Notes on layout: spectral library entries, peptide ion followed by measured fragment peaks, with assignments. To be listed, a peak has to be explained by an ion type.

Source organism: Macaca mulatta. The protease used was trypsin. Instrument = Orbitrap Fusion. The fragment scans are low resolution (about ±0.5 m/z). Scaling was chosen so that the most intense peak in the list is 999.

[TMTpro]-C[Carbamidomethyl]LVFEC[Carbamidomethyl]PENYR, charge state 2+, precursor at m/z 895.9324
452.19	155	y3
465.22	309	b1
550.38	148	a2
578.34	378	b2
649.37	116	a3
661.29	98	y5-NH3
677.35	660	b3
678.29	433	y5
824.48	356	b4
838.34	747	y6
839.31	113	y6 isotope
886.78	120	prec-H2O^2+
953.51	792	b5
954.35	147	b5 isotope
967.32	345	y7
1113.56	324	b6
1114.43	999	y8
1115.46	219	y8 isotope
1213.47	355	y9
1214.59	171	y9 isotope
1326.60	297	y10
1327.52	146	y10 isotope
1339.65	242	b8
Probability correct: 99%

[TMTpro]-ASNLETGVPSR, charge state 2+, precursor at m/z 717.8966
342.15	156	y3-NH3
359.20	175	y3
376.28	127	b1
577.33	127	b3
616.39	999	y6
690.35	172	b4
708.98	575	prec-H2O^2+
745.47	163	y7
819.61	788	b5
820.53	173	b5 isotope
972.65	194	y9
977.54	147	b7
1059.60	482	y10
1060.52	141	y10 isotope
1076.65	964	b8
1077.56	178	b8 isotope
Probability correct: 99%

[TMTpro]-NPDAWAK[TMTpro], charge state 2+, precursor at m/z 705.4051
391.29	68	a1
419.20	663	b1
451.37	257	y1
452.31	21	y1 isotope
516.34	35	b2
522.38	323	y2
631.39	775	b3
632.36	126	b3 isotope
674.41	56	a4
696.45	110	prec-H2O^2+
708.48	71	y3
779.55	627	y4
780.52	138	y4 isotope
860.52	46	a5
888.56	260	b5
889.52	59	b5 isotope
894.56	24	y5
959.57	213	b6
960.49	45	b6 isotope
973.61	18	y6-H2O
991.63	999	y6
992.63	249	y6 isotope
Probability correct: 99%